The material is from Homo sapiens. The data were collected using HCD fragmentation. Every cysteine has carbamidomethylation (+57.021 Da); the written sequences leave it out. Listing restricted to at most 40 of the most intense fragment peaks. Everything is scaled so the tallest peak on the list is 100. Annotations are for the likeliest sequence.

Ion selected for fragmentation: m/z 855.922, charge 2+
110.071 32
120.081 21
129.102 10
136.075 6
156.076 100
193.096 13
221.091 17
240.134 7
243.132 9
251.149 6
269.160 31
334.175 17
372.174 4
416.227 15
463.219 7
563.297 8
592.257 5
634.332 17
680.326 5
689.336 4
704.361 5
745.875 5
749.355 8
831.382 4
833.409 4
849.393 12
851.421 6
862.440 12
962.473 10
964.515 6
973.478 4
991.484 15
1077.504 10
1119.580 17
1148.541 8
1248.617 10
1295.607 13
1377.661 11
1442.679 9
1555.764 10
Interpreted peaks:
  156.08 y1
  269.16 y2
  416.23 y3
  563.30 y4
  634.33 y5
  749.36 y6
  862.44 y7
  991.48 y8
  1119.58 y9
  1248.62 y10
  1377.66 y11
  689.34 y11^2
  745.88 y12^2
  221.09 b2
  334.18 b3
  463.22 b4
  592.26 b5
  849.39 b7
  962.47 b8
  1077.50 b9
  1148.54 b10
  1295.61 b11
  1442.68 b12
  1555.76 b13
  251.15 y2-H2O
  973.48 y8-H2O
  680.33 y11-H2O^2
  831.38 b7-H2O
  193.10 a2
  243.13 int. IE
  372.17 int. IEE
  110.07 Imm-H
  120.08 Imm-F
  136.08 Imm-Y
Rank 1: GYIEEKELDAFFLH, probability 99%
PTMs: none
Formula: C81H115N17O24
Share of listed intensity explained: 93%
Cleavages seen: 12 of 13
Source protein: Secretagogin (SCGN, O76038)
Location: 30-43
Neutral mass: 1709.829 Da
Order taken from the database: G1-Y2